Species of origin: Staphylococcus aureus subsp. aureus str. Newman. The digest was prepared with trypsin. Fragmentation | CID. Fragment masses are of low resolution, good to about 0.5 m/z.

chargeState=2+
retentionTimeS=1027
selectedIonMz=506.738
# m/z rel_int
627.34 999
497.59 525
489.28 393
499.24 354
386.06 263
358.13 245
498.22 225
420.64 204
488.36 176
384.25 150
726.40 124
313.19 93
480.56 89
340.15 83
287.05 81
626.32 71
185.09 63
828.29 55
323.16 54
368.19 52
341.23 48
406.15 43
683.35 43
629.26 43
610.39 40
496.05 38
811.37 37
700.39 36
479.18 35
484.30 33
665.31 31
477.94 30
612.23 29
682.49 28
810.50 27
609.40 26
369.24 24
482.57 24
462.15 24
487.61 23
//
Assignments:
185.09	y1
287.05	b3
313.19	y2
358.13	a4
368.19	b4-H2O
384.25	y3
386.06	b4
420.64	y7^2
497.59	precursor-H2O^2
499.24	y4
612.23	b6-NH3
627.34	y5
629.26	b6
683.35	b7-NH3
700.39	b7
726.40	y6
811.37	b8-NH3
828.29	b8
Top hit: GDNVQDAQR[Label:13C(6)15N(4)] (very strong, 99%)
Modifications: a heavy SILAC label on R9; Calculated monoisotopic mass: 1011.4609 Da; Intensity explained: 68%; Order not fixed by the main ion series: G1-D2